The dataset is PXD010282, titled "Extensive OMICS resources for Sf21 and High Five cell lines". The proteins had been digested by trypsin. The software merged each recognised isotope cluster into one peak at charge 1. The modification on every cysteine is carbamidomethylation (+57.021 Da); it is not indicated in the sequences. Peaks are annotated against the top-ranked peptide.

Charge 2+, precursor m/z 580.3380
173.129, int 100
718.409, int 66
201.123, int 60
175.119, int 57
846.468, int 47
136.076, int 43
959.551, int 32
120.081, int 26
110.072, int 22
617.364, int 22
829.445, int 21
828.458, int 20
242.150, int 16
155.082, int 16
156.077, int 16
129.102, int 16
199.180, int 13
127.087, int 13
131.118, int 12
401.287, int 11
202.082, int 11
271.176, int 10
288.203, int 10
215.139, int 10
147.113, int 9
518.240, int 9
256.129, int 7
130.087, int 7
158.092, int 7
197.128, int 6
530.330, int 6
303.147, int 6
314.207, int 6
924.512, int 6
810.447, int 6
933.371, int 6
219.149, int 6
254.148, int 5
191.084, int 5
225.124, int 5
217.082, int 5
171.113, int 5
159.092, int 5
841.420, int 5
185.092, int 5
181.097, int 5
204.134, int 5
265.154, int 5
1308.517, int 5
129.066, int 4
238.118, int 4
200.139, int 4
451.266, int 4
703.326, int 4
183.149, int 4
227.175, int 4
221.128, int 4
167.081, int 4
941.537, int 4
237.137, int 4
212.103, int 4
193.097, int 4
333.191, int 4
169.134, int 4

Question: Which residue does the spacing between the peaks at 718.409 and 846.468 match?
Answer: The two peaks differ by 128.059; this matches glutamine (Q), residue mass 128.059.

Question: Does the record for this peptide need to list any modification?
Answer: No modification to report.

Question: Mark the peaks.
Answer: 175.119 is y1 +R, 288.203 is y2 +L, 401.287 is y3 +L, 530.330 is y4 +E, 617.364 is y5 +S, 718.409 is y6 +T, 846.468 is y7 +Q, 959.551 is y8 +L, 201.123 is b2 +SL, 314.207 is b3 +L, 158.092 is y1-17, 271.176 is y2-17, 828.458 is y7-18, 829.445 is y7-17, 941.537 is y8-18, 173.129 is a2, 199.180 is internal-LL-28, 217.082 is internal-SE, 227.175 is internal-LL, 242.150 is internal-LQ

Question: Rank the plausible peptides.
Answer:
  SLLQTSELLR	confident, 99%

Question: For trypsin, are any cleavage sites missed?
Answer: No, none.